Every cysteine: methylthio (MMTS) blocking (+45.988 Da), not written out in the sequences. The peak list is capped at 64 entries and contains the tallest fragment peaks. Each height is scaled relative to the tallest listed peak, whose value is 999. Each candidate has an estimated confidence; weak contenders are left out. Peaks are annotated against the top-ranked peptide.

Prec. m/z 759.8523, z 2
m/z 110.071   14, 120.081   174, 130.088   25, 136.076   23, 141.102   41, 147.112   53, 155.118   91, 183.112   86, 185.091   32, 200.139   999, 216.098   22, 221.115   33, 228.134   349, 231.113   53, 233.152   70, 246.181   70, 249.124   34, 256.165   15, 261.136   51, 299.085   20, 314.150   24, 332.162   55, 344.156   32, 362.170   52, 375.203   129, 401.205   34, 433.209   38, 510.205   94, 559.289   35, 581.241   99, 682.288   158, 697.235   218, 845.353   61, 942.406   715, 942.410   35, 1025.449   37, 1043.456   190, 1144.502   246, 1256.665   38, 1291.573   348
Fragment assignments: 147.112 is y1 +K, 246.181 is y2 +V, 510.205 is y4 +CD, 581.241 is y5 +A, 682.288 is y6 +T, 845.353 is y7 +Y, 942.406 is y8 +P, 1043.456 is y9 +T, 1144.502 is y10 +T, 1291.573 is y11 +F, 228.134 is b2 +NI, 375.203 is b3 +F, 130.088 is y1-NH3, 1025.449 is y9-H2O, 559.289 is b5-H2O, 200.139 is a2, 231.113 is internal-FT-H2O, 249.124 is internal-FT, 362.170 is internal-TPY, 433.209 is internal-PYTA, 697.235 is internal-PYTACD, 120.081 is immonium F, 136.076 is immonium Y
Match: NIFTTPYTACDVK (confidence 99%)
Modified residues: only the fixed ones
Chemical formula: C67H103N15O21S2
Theoretical neutral mass: 1517.6894 Da
Error: +0.4 ppm
Share of listed intensity explained: 86%
Backbone bonds with an ion: 10 of 12
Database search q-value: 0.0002
Precursor neutral mass: 1517.690 Da
Order not fixed by the main ion series: N1-I2, C10-D11

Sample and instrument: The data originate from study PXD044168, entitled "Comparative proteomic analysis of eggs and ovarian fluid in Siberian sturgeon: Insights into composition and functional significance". Organism(s): Acipenser baerii. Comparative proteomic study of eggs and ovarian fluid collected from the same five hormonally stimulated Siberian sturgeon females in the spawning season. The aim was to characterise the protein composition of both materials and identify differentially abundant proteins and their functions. Peptides were generated by digestion with trypsin. Analysis was carried out on Orbitrap Exploris 480.